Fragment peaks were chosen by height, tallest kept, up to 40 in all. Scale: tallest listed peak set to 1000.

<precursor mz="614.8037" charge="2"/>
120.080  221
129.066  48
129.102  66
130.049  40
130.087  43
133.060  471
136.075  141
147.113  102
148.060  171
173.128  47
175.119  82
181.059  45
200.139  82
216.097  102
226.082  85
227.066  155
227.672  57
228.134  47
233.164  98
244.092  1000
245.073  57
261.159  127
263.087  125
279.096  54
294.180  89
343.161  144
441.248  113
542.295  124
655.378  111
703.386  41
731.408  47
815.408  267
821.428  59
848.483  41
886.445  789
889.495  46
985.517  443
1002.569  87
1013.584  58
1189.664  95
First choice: DQVAC[Carbamidomethyl]LTFFK 99%
Modifications: carbamidomethylation on C5 | Formula: C56H85N13O16S | Matched intensity: 66% | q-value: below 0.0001 | Precursor neutral mass: 1227.593 Da
Interpreted peaks: y1 147.113, y2 294.180, y3 441.248, y4 542.295, y5 655.378, y6 815.408, y7 886.445, y8 985.517, b2 244.092, b3 343.161, y1-H2O 129.102, y1-NH3 130.087, b2-H2O 226.082, b2-NH3 227.066, a2 216.097, QV-CO internal 200.139, QV internal 228.134, F immonium 120.080

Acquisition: The sample originates from Homo sapiens. Sample details: material: colon biopsy tissue; clinical group: severe ulcerative colitis; treatment: none (no infliximab history). The digesting enzyme was trypsin. Acquired on Orbitrap Exploris 480 with HCD.